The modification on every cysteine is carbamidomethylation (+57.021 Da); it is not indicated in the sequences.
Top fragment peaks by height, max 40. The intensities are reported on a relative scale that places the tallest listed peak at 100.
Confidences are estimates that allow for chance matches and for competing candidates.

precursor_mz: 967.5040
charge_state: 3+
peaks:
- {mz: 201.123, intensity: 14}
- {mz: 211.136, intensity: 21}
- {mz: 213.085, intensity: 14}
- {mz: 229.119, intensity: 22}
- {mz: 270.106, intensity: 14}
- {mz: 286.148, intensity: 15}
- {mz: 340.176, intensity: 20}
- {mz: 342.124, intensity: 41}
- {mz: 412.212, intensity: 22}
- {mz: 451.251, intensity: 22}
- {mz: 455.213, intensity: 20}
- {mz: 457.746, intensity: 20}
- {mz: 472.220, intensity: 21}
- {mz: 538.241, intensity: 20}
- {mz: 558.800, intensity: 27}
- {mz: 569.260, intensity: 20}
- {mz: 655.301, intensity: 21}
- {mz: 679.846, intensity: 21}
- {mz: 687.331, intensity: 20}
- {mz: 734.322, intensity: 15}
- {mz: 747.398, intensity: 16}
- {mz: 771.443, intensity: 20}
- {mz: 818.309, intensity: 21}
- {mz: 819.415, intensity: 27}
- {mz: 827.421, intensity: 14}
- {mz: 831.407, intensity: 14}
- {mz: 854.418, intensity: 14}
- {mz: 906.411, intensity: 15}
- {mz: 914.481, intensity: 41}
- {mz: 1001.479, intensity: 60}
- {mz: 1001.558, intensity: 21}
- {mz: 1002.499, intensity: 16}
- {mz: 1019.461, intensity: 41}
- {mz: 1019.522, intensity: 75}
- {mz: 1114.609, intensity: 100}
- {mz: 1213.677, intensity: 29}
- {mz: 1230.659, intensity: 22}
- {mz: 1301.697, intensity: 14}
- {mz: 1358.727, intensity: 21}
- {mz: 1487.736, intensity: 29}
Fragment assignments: [(914.481, "y(8)"), (457.746, "y(8)(2+)"), (1114.609, "y(10)"), (1213.677, "y(11)"), (201.123, "b(2)"), (1019.522, "b(9)"), (679.846, "b(12)(2+)"), (1487.736, "b(13)"), (827.421, "y(15)-18(2+)"), (1002.499, "b(9)-17"), (455.213, "int(PIED)"), (569.260, "int(PIEDN)")]
Matches:
1) ISLHPIEDNPIEEISVLSPEDLEAIK 0.90
Chemical formula: C129H210N30O45; Calculated monoisotopic mass: 2899.5066 Da; Explained intensity: 39%; Cleavages seen: 7 of 25; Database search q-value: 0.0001; Protein: Structural maintenance of chromosomes protein 4 (SMC4, Q9NTJ3); Residues: 1042-1067; Protein's organism: Homo sapiens; Observed mass: 2899.490 Da

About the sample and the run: Sample: Homo sapiens. The sample: strain: induced pluripotent stem cell line 606A1, passage 46; material: cell lysate. Protease used: trypsin. Note that the instrument was TripleTOF 5600.